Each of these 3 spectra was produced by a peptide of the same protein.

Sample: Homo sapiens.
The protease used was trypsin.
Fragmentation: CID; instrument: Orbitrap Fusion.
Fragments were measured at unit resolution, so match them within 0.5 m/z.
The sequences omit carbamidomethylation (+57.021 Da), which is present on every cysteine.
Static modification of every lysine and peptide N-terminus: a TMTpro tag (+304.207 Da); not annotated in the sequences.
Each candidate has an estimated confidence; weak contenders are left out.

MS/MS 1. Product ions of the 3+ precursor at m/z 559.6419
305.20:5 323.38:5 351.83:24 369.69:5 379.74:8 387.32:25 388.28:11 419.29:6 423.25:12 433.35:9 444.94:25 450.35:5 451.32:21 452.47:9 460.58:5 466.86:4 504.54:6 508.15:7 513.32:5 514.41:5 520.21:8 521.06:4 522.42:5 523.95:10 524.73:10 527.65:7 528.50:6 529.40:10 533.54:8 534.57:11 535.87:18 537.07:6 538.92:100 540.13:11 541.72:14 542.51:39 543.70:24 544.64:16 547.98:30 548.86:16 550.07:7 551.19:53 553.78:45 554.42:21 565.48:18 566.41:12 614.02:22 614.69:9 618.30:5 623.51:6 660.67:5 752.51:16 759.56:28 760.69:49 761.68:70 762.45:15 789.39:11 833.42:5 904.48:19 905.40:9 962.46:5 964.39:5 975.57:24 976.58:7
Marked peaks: y1 451.32, y2 565.48, y3²⁺ 351.83, y4²⁺ 387.32, y5²⁺ 444.94, b1 433.35, b4 789.39, b5 904.48, b6 975.57, b7-H2O²⁺ 547.98, b8²⁺ or y8-H2O²⁺ 614.02, parent-H2O³⁺ 553.78, b5 M+1 905.40, b6 M+1 976.58
Putative peptide: QQLDDAHNK
Estimated probability: 0.98
Could also be: none close

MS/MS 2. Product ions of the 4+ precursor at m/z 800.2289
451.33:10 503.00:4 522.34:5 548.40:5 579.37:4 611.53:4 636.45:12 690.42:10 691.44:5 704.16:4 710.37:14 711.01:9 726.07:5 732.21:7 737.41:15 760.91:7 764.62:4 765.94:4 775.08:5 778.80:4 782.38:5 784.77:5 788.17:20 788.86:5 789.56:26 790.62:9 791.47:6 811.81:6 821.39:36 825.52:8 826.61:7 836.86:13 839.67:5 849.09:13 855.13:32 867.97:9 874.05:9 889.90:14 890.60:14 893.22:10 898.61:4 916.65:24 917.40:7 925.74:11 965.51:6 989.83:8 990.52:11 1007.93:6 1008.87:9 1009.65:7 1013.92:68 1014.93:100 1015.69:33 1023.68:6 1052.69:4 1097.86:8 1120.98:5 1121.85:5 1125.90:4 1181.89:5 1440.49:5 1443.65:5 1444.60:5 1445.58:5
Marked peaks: y1 451.33, y2 522.34, y5 789.56, y6²⁺ 611.53, y8²⁺ 710.37, y9²⁺ 775.08, y10²⁺ 839.67, b4 690.42, b9²⁺ 760.91, b10²⁺ 825.52, b11²⁺ 889.90, b16³⁺ 855.13, b18³⁺ 916.65, a3 548.40, b4 M+1 691.44, y5 M+1 790.62
Putative peptide: SLANPGLMKEEPTKPGIAK
Estimated probability: 0.99
Could also be: none close

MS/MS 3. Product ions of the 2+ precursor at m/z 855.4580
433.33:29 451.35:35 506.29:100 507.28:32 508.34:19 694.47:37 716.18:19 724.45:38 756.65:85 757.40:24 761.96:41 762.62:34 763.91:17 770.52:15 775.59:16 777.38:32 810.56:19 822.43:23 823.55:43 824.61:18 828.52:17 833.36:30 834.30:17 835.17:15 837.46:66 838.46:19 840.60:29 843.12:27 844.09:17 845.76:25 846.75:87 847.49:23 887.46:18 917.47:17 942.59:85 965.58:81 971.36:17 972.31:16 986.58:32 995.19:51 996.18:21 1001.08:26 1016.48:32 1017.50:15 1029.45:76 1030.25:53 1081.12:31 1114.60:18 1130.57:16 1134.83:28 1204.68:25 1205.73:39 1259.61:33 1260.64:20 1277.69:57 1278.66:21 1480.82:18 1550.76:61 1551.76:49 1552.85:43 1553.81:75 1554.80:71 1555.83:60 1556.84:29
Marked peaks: y1 451.35, y3 694.47, y4 823.55, y5 986.58, y6 1114.60, y7 1277.69, b1 433.33, b3 724.45, b4 887.46, b5 1016.48, b6 1130.57, b7 1259.61, parent-H2O²⁺ 846.75, y4 M+1 824.61, b5 M+1 1017.50, y7 M+1 1278.66
Putative peptide: QYQYENEK
Estimated probability: 0.99
Could also be: none close

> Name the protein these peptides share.
Ankyrin repeat domain-containing protein 26 (ANKRD26, Q9UPS8).